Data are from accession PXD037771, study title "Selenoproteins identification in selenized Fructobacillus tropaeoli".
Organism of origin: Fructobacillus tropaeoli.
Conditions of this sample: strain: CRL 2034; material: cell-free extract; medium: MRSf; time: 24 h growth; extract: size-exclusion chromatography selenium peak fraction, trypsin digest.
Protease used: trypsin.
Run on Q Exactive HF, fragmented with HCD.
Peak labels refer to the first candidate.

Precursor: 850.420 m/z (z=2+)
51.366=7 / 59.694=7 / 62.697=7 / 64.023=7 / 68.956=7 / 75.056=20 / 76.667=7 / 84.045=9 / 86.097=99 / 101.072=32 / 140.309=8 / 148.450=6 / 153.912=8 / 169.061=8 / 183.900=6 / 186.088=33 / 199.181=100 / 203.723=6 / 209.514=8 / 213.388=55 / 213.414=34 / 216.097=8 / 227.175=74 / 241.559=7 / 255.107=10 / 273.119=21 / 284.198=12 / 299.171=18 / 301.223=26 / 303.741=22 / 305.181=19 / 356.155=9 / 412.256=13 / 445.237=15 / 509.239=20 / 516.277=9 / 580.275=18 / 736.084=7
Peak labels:
m/z 305.18: y3
m/z 509.24: y5
m/z 580.28: y6
m/z 227.18: b2
m/z 284.20: b3
m/z 412.26: b4
m/z 445.24: y5-CH4SO
m/z 516.28: y6-CH4SO
m/z 199.18: a2
m/z 186.09: int. GQ
m/z 216.10: int. QS
m/z 255.11: int. GQS-H2O
m/z 273.12: int. GQS
m/z 299.17: int. LGQ
m/z 84.05: Imm-Q-NH3
m/z 86.10: Imm-L/I
m/z 101.07: Imm-Q
Call: LLGQSTGTGGTFAGM(ox)GTK
Match probability: 90%
Mods: oxidation on M15; Formula: C71H118N20O26S; Theoretical neutral mass: 1698.8247 Da; Backbone bonds with an ion: 6 of 17; Measured neutral mass: 1698.825 Da; Order taken from the database: S5-F12, G14-M15, G16-K18